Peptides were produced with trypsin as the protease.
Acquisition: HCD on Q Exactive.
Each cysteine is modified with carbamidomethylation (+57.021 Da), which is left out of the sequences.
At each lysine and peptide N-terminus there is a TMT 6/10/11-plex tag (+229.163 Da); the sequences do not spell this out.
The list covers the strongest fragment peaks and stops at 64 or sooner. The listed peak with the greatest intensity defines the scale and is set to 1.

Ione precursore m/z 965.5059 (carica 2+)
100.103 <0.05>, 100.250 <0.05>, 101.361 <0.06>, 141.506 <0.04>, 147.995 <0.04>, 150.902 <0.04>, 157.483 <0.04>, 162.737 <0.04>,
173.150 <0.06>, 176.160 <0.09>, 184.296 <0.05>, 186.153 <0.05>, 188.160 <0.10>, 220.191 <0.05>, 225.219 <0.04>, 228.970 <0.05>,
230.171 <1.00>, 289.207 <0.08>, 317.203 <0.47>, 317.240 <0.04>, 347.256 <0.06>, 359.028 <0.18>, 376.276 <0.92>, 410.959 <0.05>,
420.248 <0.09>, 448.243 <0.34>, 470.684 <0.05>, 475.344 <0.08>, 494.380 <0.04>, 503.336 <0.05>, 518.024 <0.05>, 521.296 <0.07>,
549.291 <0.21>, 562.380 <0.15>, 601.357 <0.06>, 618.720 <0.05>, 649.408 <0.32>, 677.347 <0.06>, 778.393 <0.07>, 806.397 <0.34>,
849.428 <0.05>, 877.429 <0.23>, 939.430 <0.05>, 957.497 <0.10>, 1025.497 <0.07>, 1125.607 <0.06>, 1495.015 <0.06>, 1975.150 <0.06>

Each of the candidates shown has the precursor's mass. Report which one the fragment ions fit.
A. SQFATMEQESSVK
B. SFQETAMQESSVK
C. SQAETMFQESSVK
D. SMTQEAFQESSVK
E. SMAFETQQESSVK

Chosen: D (SMTQEAFQESSVK). Ion types: b and y; matched: 5 for A, 5 for B, 6 for C, 10 for D and 6 for E.

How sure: 99%
Peak assignments: 376.276 y1 | 475.344 y2 | 562.380 y3 | 649.408 y4 | 317.203 b1 | 448.243 b2 | 549.291 b3 | 677.347 b4 | 806.397 b5 | 877.429 b6 | 289.207 a1 | 420.248 a2 | 521.296 a3 | 778.393 a5 | 230.171 cleaved tag